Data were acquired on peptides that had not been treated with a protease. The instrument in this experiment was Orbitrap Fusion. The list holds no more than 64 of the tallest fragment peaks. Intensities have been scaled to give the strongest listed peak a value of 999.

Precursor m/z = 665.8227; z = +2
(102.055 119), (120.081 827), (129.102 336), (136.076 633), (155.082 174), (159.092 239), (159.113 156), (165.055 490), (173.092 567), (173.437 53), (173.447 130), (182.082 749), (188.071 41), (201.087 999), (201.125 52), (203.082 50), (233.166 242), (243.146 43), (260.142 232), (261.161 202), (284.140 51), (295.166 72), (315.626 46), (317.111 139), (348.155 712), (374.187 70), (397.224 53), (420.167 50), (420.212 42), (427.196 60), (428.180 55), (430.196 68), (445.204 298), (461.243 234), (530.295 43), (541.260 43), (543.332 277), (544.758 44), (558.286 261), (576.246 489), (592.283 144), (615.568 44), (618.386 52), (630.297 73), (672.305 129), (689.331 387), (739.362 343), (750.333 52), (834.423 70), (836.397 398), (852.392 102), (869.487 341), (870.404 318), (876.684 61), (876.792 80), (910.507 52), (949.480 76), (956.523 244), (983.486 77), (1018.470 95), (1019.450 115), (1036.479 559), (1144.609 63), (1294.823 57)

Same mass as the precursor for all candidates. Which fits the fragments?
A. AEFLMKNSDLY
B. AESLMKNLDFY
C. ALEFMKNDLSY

A = AEFLMKNSDLY.

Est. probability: 99%
What each peak is:
Imm-E 102.055
Imm-F 120.081
Imm-Y 136.076
a2 173.092
y1 182.082
b2 201.087
int. FL-CO 233.166
int. KN 243.146
int. MK 260.142
int. FL 261.161
y2 295.166
int. NSD 317.111
b3 348.155
int. MKN 374.187
y7-NH3^2 427.196
int. NSDL 430.196
int. KNSD 445.204
b4 461.243
b5 592.283
y10^2 630.297
y6 739.362
b7 834.423
y7-H2O 852.392
y7 870.404
y8 983.486
b9-H2O 1018.470
b9-NH3 1019.450
b9 1036.479